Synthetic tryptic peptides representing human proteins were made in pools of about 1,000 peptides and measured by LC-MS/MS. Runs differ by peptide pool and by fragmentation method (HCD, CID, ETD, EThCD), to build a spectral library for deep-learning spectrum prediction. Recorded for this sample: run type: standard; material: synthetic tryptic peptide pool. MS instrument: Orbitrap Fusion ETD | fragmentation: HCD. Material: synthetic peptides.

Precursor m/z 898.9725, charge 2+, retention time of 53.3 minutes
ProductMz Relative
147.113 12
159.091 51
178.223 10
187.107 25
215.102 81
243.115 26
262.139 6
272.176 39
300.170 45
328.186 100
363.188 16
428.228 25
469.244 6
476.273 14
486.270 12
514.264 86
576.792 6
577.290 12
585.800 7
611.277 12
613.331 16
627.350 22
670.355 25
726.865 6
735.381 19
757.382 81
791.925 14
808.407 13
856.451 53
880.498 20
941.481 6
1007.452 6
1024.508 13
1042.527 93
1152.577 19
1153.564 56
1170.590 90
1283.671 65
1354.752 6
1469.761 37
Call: DVIWIQWVSGHLTDK 99%
Chemical formula: C84H125N21O23
Calculated mass: 1795.9257 Da
Error: +2.6 ppm
Explained intensity: 92%
Backbone bonds with an ion: 13 of 14
Order taken from the database: D1-V2
Peaks accounted for: 147.11 [y1]; 159.09 [immonium W]; 187.11 [a2]; 215.10 [b2]; 262.14 [y2]; 272.18 [internal IW-CO]; 300.17 [internal IW]; 328.19 [b3]; 363.19 [y3]; 428.23 [internal WIQ]; 476.27 [y4]; 486.27 [a4]; 514.26 [b4]; 576.79 [y10-H2O²⁺]; 577.29 [y10-NH3²⁺]; 585.80 [y10²⁺]; 613.33 [y5]; 627.35 [b5]; 670.36 [y6]; 726.87 [y12-NH3²⁺]; 735.38 [y12²⁺]; 757.38 [y7]; 791.93 [y13²⁺]; 856.45 [y8]; 941.48 [b7]; 1024.51 [y9-H2O]; 1042.53 [y9]; 1152.58 [y10-H2O]; 1153.56 [y10-NH3]; 1170.59 [y10]; 1283.67 [y11]; 1469.76 [y12]